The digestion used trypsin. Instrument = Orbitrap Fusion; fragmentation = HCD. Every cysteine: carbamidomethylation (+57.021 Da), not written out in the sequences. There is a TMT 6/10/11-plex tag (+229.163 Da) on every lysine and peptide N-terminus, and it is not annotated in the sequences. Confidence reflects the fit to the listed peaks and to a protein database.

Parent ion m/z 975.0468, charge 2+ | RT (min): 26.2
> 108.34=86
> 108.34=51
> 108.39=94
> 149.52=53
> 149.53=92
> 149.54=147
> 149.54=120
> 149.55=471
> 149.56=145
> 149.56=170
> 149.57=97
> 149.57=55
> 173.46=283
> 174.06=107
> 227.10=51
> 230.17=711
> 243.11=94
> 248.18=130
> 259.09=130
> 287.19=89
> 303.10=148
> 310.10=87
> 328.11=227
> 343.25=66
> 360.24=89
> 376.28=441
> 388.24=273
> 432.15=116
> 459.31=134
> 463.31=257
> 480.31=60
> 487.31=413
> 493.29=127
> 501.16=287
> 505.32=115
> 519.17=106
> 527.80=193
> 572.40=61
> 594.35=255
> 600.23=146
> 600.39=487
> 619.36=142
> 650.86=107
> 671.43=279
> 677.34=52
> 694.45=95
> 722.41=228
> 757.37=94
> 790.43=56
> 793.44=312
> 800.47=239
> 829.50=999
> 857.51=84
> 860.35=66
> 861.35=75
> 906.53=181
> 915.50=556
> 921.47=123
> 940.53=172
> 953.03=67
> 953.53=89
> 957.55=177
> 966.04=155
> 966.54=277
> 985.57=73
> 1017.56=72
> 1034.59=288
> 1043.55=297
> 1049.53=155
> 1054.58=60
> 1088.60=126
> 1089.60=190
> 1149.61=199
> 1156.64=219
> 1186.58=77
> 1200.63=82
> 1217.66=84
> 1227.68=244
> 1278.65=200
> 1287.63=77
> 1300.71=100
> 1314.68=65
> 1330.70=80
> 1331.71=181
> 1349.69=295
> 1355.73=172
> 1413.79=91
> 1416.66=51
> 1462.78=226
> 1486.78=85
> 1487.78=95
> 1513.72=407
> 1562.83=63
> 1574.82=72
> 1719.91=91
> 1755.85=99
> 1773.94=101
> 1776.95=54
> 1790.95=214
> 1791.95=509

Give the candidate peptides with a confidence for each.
{"GTVLAEDQLAQMSK": "99%"}

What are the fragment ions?
whole tag (230.17), b(1) (287.19), a(2) (360.24), y(1) (376.28), b(2) (388.24), a(3) (459.31), y(2) (463.31), b(3) (487.31), a(4) (572.40), y(3) (594.35), b(4) (600.39), b(5) (671.43), y(4) (722.41), y(5) (793.44), b(6) (800.47), y(6) (906.53), b(7) (915.50), prec-H2O++ (966.04), prec-H2O++ isotope (966.54), y(7)-NH3 (1017.56), y(7) (1034.59), b(8) (1043.55), y(8) (1149.61), b(9) (1156.64), b(10) (1227.68), y(9) (1278.65), y(10) (1349.69), b(11) (1355.73), y(11) (1462.78), b(12) (1486.78), b(12) isotope (1487.78)

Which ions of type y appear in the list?
y1, y2, y3, y4, y5, y6, y7, y8, y9, y10 and y11.

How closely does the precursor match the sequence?
From the calculated m/z, 975.0425, an error of +4.4 ppm follows.

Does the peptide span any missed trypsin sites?
No missed sites.

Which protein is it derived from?
Vacuolar-sorting protein SNF8 (SNF8, Q96H20), residues 25 to 38.